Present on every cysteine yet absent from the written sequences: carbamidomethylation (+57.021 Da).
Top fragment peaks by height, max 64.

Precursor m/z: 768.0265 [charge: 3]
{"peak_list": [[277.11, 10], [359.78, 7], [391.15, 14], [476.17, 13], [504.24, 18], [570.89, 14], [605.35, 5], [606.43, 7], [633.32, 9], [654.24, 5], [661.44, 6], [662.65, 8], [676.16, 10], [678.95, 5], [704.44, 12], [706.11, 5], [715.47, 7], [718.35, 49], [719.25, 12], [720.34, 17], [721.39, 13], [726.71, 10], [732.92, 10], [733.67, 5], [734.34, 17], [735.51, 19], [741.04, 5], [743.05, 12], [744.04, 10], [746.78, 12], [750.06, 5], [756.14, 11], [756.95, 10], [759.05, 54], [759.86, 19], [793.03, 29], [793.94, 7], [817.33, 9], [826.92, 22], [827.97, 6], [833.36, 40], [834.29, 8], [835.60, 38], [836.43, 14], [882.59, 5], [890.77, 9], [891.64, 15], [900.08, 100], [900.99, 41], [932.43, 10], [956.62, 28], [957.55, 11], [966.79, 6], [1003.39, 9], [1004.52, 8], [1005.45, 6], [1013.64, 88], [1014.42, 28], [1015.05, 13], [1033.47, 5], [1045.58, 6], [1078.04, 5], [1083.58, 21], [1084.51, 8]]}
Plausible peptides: {"FENIEQGCLAHGIDPEAM(ox)VR": "98%"}
PTMs: oxidation on M18
Chemical formula: C97H152N28O33S2
Theoretical neutral mass: 2301.0518 Da
Explained intensity: 54%
Taxon: Eubacterium limosum
Stretches of unproven order: Q6-G7, C8-L9, P15-M18, V19-R20
What each peak is:
277.11,b2
359.78,y6²⁺
391.15,b3
504.24,b4
570.89,y10²⁺
605.35,a5
606.43,y11²⁺
633.32,b5
676.16,y18³⁺
678.95,b12²⁺
718.35,y6
719.25,y6 M+1
735.51,b13²⁺
743.05,y13²⁺
793.03,b14²⁺
833.36,y7
834.29,y7 M+1
835.60,y15²⁺
900.08,y16²⁺
932.43,b17-H2O²⁺
956.62,y17²⁺
1003.39,y9
1013.64,y18²⁺
1015.05,b18²⁺
1078.04,y19²⁺

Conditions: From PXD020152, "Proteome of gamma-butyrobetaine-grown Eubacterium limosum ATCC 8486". Sample: Eubacterium limosum. Cells lysed (RIPA, urea/thiourea), TCA precipitated, reduced, alkylated, trypsin digested; online 2D LC (high-pH C18 in 8 fractions, then low-pH C18) on Orbitrap Fusion, data-dependent MS/MS. Experimental condition: strain: ATCC 8486; genome: CP019962.1; material: cells; treatment: gamma-butyrobetaine as growth substrate; dose: 50 mM; medium: defined anaerobic low salt medium. Enzyme: trypsin. Acquisition instrument: Orbitrap Fusion. Expect fragment mass errors of up to 0.5 m/z.